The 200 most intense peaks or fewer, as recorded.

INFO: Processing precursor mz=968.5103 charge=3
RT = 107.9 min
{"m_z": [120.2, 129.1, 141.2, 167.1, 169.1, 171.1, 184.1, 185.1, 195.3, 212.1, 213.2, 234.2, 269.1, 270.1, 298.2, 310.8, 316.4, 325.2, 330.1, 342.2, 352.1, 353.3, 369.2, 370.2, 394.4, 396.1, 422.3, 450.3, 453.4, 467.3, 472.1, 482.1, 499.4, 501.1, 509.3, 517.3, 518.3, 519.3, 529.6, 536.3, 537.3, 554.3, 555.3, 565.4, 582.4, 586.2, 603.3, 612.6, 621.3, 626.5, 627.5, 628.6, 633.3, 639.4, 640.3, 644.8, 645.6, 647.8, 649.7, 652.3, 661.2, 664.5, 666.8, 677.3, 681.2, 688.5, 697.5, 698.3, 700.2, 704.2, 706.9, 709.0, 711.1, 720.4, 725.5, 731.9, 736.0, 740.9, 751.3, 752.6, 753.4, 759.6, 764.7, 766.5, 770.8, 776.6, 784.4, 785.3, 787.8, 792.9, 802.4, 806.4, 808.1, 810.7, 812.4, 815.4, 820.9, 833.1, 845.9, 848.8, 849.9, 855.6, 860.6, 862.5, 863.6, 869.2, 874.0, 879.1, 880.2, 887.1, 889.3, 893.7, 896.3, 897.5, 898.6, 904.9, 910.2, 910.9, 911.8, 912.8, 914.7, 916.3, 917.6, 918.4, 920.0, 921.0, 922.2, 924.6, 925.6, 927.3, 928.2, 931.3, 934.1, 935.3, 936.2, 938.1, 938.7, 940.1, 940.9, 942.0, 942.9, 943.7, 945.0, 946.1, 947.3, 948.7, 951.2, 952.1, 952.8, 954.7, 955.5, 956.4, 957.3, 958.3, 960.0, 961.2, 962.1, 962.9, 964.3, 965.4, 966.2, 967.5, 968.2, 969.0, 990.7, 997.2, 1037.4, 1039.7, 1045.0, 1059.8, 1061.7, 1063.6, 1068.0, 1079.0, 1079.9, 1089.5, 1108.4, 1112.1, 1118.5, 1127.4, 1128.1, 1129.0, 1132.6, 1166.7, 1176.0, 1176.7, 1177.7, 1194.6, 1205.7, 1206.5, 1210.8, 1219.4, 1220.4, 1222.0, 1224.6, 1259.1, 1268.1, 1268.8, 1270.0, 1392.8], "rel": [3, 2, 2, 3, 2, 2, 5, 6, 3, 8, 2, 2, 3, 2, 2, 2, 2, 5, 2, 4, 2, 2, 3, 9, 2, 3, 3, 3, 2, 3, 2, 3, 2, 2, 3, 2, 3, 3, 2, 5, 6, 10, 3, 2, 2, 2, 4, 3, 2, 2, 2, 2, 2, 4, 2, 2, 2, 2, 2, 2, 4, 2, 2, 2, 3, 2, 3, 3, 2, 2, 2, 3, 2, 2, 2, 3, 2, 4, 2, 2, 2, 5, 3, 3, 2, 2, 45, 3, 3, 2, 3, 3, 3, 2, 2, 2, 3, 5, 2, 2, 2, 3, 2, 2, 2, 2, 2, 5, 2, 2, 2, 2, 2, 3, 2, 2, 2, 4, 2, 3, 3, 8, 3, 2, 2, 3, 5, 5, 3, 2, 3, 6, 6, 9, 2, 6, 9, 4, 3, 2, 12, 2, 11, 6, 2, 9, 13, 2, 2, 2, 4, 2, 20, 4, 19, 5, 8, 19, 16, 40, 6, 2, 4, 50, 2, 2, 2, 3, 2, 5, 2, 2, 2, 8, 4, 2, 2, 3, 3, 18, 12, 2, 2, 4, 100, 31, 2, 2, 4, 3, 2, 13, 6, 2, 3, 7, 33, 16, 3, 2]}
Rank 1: TGPNPSPPPSSIQALVADALREASELASK (very likely, 90%)
PTMs: none
Formula: C125H207N35O44
Precursor error: +1.9 ppm
Intensity explained: 30%
Backbone bonds with an ion: 8 of 28
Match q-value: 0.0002
Protein: Phage holin family protein (BK022_06140, A0A1S1P319)
Position in protein: 2-30
Precursor neutral mass: 2902.509 Da
Order taken from the database: G2-N4, P9-S11, I12-L20, R21-K29
Peak labels: [(370.2, "b4"), (467.3, "b5"), (554.3, "b6"), (555.3, "b6 M+1"), (784.4, "y23+++"), (935.3, "y28+++"), (942.9, "y18++"), (948.7, "b20-H2O++"), (957.3, "b20++"), (962.9, "parent-H2O+++"), (1079.0, "y21++"), (1127.4, "y22++"), (1176.0, "y23++"), (1219.4, "y24++"), (1268.1, "y25++")]

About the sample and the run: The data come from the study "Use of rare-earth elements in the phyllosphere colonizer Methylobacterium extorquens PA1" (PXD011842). Origin (species): Methylorubrum extorquens PA1. Sample details: strain: PA1; material: bacterial cells; setting: in planta (Arabidopsis thaliana phyllosphere). The digestion used trypsin. The peptide ions were fragmented by HCD; the mass spectrometer was Orbitrap Fusion. MS2 resolution: low (0.5 m/z tolerance).